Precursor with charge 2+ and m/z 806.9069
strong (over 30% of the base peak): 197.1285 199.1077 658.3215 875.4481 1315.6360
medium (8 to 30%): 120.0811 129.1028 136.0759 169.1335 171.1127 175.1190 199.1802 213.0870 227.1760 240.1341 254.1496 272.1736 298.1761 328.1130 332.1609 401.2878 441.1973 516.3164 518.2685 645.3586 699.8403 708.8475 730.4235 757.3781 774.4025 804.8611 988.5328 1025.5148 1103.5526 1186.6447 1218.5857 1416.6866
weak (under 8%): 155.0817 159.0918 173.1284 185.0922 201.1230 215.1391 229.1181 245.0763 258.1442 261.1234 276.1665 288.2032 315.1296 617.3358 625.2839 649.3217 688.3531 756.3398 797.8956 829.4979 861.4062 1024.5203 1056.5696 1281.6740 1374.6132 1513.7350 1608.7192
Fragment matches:
ion	m/z
y1	175.1190
y2	288.2032
y3	401.2878
y4	516.3164
y5	645.3586
y6	774.4025
y7	875.4481
y8	988.5328
y9	1103.5526
y10	1218.5857
y11	1315.6360
y11^2+	658.3215
y12	1416.6866
y12^2+	708.8475
y13	1513.7350
y13^2+	757.3781
b2	197.1285
b3	298.1761
b6	625.2839
y11-18^2+	649.3217
y12-18^2+	699.8403
a2	169.1335
parent-18^2+	797.8956
internal PT-28	171.1127
internal PD-28	185.0922
internal PT	199.1077
internal LL-28	199.1802
internal DL-28	201.1230
internal PD	213.0870
internal LT	215.1391
internal LL	227.1760
internal DL	229.1181
internal ED	245.0763
internal PDD	328.1130
internal PDDL	441.1973
Peptide candidates:
  VPTPDDLTEEDLLR (99%)
Mods: none; Monoisotopic mass: 1611.7992 Da; Precursor error: +0.0 ppm; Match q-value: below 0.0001; Protein: Trigger factor (MXAN_6153, Q1CZ89); Protein positions: 83-96; Neutral mass: 1611.799 Da; Order not fixed by the main ion series: none

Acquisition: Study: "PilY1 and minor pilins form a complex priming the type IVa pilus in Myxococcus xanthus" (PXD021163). The sample was obtained from Myxococcus xanthus DK 1622. Sample details: strain: DK1622 derivative. Cleaved with trypsin. The mass spectrometer used for acquisition was Q Exactive.